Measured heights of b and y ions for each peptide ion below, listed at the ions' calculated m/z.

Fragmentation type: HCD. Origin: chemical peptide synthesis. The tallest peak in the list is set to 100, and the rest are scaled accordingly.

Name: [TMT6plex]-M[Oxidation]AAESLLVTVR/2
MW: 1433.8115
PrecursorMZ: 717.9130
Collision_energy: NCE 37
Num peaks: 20
175.119 94 y1
274.187 9 y2
375.235 12 y3
377.206 14 b1
448.243 8 b2
474.303 8 y4
519.280 5 b3
587.388 6 y5
648.322 9 b4
700.472 12 y6
735.354 16 b5
787.504 40 y7
848.439 34 b6
916.546 23 y8
961.523 21 b7
987.583 54 y9
1058.620 100 y10
1060.591 7 b8
1161.639 6 b9
1260.707 8 b10

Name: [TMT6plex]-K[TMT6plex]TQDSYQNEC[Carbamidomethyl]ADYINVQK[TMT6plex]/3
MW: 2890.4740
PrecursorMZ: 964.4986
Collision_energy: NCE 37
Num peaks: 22
376.276 92 y1
408.771 12 b3²⁺
466.284 100 b4²⁺
504.334 91 y2
509.800 35 b5²⁺
587.428 25 b1
591.332 29 b6²⁺
603.403 51 y3
655.361 38 b7²⁺
688.476 6 b2
712.383 34 b8²⁺
717.446 87 y4
776.904 29 b9²⁺
830.530 44 y5
931.561 41 b4
949.951 33 b12²⁺
993.593 24 y6
1018.593 13 b5
1108.620 18 y7
1179.657 9 y8
1181.657 24 b6
1309.715 17 b7

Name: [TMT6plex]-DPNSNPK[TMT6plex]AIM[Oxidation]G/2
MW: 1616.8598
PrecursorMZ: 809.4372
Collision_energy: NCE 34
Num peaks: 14
223.075 3 y2
345.197 100 b1
442.250 2 b2
556.293 4 b3
606.343 24 b7²⁺
637.342 2 y10²⁺
641.861 34 b8²⁺
643.325 5 b4
698.403 25 b9²⁺
757.368 16 b5
771.921 2 b10²⁺
861.507 5 y6
1211.678 3 b7
1273.677 4 y10

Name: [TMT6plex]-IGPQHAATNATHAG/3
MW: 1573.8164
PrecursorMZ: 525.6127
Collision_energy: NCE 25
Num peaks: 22
147.076 4 y2
284.135 17 y3
381.727 91 b5²⁺
385.183 4 y4
400.276 7 b2
417.245 100 b6²⁺
452.764 35 b7²⁺
456.220 4 y5
475.726 27 y10²⁺
503.288 10 b8²⁺
560.309 7 b9²⁺
570.263 7 y6
595.828 20 b10²⁺
616.792 2 y13²⁺
625.387 54 b4
646.351 37 b11²⁺
671.311 21 y7
714.881 7 b12²⁺
742.348 47 y8
762.446 3 b5
813.385 34 y9
950.444 3 y10

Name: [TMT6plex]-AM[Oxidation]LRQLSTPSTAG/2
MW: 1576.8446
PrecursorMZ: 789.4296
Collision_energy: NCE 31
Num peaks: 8
248.124 17 y3
301.207 17 b1
432.209 100 y5
573.829 33 b8²⁺
665.871 33 b10²⁺
716.395 83 b11²⁺
751.914 67 b12²⁺
1146.650 17 b8

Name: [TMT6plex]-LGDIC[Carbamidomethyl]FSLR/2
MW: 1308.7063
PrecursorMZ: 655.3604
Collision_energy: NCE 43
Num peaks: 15
175.119 65 y1
288.203 9 y2
343.254 18 b1
375.235 8 y3
400.276 7 b2
515.303 100 b3
522.303 9 y4
628.387 39 b4
682.334 9 y5
788.417 35 b5
795.418 60 y6
910.445 3 y7
935.486 9 b6
967.467 17 y8
1022.518 9 b7

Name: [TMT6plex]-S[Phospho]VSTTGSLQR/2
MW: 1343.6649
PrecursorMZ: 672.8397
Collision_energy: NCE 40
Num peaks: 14
175.119 100 y1
303.178 12 y2
397.169 26 b1
425.225 2 y8²⁺
496.237 2 b2
503.294 15 y4
560.315 19 y5
583.269 2 b3
661.363 21 y6
762.410 21 y7
842.386 2 b6
849.442 48 y8
929.418 2 b7
948.511 26 y9

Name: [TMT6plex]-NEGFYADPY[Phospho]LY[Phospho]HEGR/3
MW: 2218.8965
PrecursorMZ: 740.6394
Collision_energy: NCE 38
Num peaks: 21
175.119 14 y1
232.140 31 y2
249.625 4 y4²⁺
344.213 14 b1
361.183 17 y3
371.139 5 y5²⁺
427.681 6 y6²⁺
473.256 18 b2
498.242 23 y4
530.277 47 b3
549.196 9 y7²⁺
597.723 97 y8²⁺
655.236 6 y9²⁺
677.346 100 b4
741.272 23 y5
840.409 37 b5
854.356 34 y6
911.446 15 b6
1026.473 47 b7
1097.385 12 y7
1194.438 20 y8

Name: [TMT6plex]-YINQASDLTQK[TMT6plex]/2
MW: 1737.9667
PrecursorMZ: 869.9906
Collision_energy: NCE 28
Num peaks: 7
376.276 50 y1
393.234 100 b1
506.318 100 b2
718.466 100 y4
920.525 50 y6
1021.515 100 b7
1233.664 50 y9

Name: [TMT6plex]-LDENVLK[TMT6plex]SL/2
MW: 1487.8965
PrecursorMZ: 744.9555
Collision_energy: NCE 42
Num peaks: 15
219.134 1 y2
343.254 49 b1
458.281 100 b2
576.392 43 y3
587.324 33 b3
635.892 16 b7²⁺
679.408 3 b8²⁺
689.476 28 y4
701.367 80 b4
788.544 8 y5
800.435 50 b5
902.587 7 y6
913.519 27 b6
1031.630 9 y7
1146.657 8 y8

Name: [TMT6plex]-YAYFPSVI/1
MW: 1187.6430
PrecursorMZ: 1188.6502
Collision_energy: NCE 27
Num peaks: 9
393.234 10 b1
415.255 8 y4
464.271 20 b2
562.324 4 y5
627.334 47 b3
774.402 100 b4
871.455 3 b5
958.487 10 b6
1057.556 25 b7

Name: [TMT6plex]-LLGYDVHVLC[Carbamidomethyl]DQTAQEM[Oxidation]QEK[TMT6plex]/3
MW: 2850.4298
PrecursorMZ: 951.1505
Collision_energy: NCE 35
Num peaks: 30
343.254 16 b1
376.276 25 y1
456.338 8 b2
505.318 13 y2
513.360 8 b3
514.292 62 b7²⁺
563.827 22 b8²⁺
620.369 6 b9²⁺
633.377 12 y3
676.423 6 b4
700.384 3 b10²⁺
757.897 10 b11²⁺
780.412 5 y4
791.450 100 b5
821.927 4 b12²⁺
872.451 2 b13²⁺
890.518 97 b6
907.969 2 b14²⁺
909.455 5 y5
971.998 1 b15²⁺
1027.577 20 b7
1037.513 4 y6
1108.551 4 y7
1126.646 9 b8
1209.598 2 y8
1239.730 4 b9
1514.787 2 b11
1612.714 1 y11
1725.798 1 y12
1743.894 2 b13

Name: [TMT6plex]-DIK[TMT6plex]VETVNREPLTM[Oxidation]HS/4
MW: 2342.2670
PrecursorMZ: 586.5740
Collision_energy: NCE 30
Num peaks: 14
243.109 44 y2
345.197 12 b1
408.273 6 b3²⁺
457.807 6 b4²⁺
505.308 19 b9³⁺
522.329 25 b5²⁺
548.322 44 b10³⁺
572.853 19 b6²⁺
580.673 12 b11³⁺
618.368 31 b12³⁺
622.387 12 b7²⁺
652.051 69 b13³⁺
679.408 6 b8²⁺
701.062 100 b14³⁺